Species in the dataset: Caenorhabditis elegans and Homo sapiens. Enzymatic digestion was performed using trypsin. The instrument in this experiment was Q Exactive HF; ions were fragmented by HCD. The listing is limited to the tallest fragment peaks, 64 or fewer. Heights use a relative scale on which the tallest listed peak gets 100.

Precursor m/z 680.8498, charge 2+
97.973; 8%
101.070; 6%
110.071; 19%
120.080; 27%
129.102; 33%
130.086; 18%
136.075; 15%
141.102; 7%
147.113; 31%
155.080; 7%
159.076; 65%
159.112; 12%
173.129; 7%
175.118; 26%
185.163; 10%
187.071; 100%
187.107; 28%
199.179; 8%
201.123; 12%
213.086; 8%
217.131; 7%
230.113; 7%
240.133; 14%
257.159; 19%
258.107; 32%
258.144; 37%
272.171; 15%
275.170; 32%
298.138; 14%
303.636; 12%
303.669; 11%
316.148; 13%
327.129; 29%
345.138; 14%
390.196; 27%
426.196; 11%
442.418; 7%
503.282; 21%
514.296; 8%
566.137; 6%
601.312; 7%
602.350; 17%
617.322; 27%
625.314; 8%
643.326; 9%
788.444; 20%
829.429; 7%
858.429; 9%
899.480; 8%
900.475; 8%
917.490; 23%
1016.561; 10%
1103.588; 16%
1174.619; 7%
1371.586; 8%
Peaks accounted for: immonium Q at 101.07, y1-H2O+ at 129.10, y1-NH3+ at 130.09, y1+ at 147.11, a2+ at 159.08, internal-SV-CO at 159.11, b2+ at 187.07, internal-SV at 187.11, a3+ at 230.11, y2-H2O+ at 257.16, b3+ at 258.11, y2-NH3+ at 258.14, y2+ at 275.17, internal-EK[Carboxymethyl]-H2O at 298.14, internal-EK[Carboxymethyl] at 316.15, b4-H2O+ at 327.13, b4+ at 345.14, y3+ at 390.20, b5-H2O+ at 426.20, y4+ at 503.28, y5+ at 602.35, y6+ at 788.44, b8+ at 858.43, y7-H2O+ at 899.48, y7-NH3+ at 900.48, y7+ at 917.49, y8+ at 1016.56, y9+ at 1103.59, y10+ at 1174.62
Top candidate: DAASVEK[Carboxymethyl]VLDQK
Chance of being right: 0.75
Measured neutral mass: 1359.685 Da